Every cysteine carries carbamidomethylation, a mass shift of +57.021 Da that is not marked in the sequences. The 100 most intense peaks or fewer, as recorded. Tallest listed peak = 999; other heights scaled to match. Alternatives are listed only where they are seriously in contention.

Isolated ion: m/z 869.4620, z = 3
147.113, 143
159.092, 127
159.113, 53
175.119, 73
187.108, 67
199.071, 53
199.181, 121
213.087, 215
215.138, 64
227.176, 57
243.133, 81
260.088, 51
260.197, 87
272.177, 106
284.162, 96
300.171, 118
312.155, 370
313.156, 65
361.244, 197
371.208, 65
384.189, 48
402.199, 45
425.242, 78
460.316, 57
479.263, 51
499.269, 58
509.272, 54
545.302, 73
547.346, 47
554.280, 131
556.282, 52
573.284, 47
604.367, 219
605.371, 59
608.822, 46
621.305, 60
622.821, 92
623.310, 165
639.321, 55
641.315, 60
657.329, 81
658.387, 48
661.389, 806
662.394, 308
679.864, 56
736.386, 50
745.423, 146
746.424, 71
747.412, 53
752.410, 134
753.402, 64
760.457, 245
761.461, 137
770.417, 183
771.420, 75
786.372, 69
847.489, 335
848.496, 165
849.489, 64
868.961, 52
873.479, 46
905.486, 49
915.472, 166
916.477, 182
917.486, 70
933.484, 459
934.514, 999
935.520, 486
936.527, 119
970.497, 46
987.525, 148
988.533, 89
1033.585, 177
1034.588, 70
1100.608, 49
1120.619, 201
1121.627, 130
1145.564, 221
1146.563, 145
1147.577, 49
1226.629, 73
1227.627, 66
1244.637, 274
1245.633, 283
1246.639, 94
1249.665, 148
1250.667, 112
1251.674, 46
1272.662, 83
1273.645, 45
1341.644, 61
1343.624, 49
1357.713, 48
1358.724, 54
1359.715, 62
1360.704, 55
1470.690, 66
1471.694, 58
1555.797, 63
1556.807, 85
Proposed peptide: WLAQGTLYPDVIESVSSVGGSVTIK
Confidence in the match: 99%
PTMs: none | Molecular formula: C118H188N28O38 | Calculated mass: 2605.3639 Da | Precursor mass error: +0.1 ppm | Backbone bonds with an ion: 22 of 24 | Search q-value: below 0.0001 | Neutral mass: 2605.364 Da | Order not fixed by the main ion series: W1-L2, P9-D10
Peaks accounted for: 147.113 y1; 159.092 imm. W; 159.113 SV-CO internal; 187.108 SV internal; 213.087 PD internal; 215.138 TL internal; 243.133 IE internal; 260.197 y2; 272.177 a2; 300.171 b2; 312.155 PDV internal; 313.156 PDV internal M+1; 361.244 y3; 371.208 b3; 425.242 PDVI internal; 460.316 y4; 499.269 b4; 547.346 y5; 554.280 PDVIE internal; 556.282 b5; 604.367 y6; 605.371 y6 M+1; 639.321 b6-H2O; 641.315 PDVIES internal; 657.329 b6; 661.389 y7; 662.394 y7 M+1; 752.410 b7-H2O; 760.457 y8; 761.461 y8 M+1; 770.417 b7; 771.420 b7 M+1; 847.489 y9; 848.496 y9 M+1; 905.486 a8; 915.472 b8-H2O; 916.477 b8-H2O M+1; 917.486 b8-H2O M+2; 933.484 b8; 934.514 y10; 935.520 y10 M+1; 936.527 y10 M+2; 1033.585 y11; 1034.588 y11 M+1; 1120.619 y12; 1121.627 y12 M+1; 1145.564 b10; 1146.563 b10 M+1; 1226.629 b11-H2O; 1227.627 b11-H2O M+1; 1244.637 b11; 1245.633 b11 M+1; 1246.639 b11 M+2; 1249.665 y13; 1250.667 y13 M+1; 1251.674 y13 M+2; 1357.713 b12; 1358.724 b12 M+1
Further peaks fit a co-eluting peptide: IIWEFADHLSEEVDAEASASGDINQSLEQLR (4+, m/z 868.92): 175.119 y1; 227.176 b2; 545.302 y4; 658.387 y5; 745.423 y6; 873.479 y7; 987.525 y8; 1100.608 y9; 1272.662 y11; 1341.644 b11; 1470.690 b12

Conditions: Sample details: organism: Bdellovibrio bacteriovorus; material: cells; extract: whole cell extract; method: Q Exactive, HCD, 120 min gradient. The protein sample was treated with trypsin for digestion. The fragments were produced by HCD.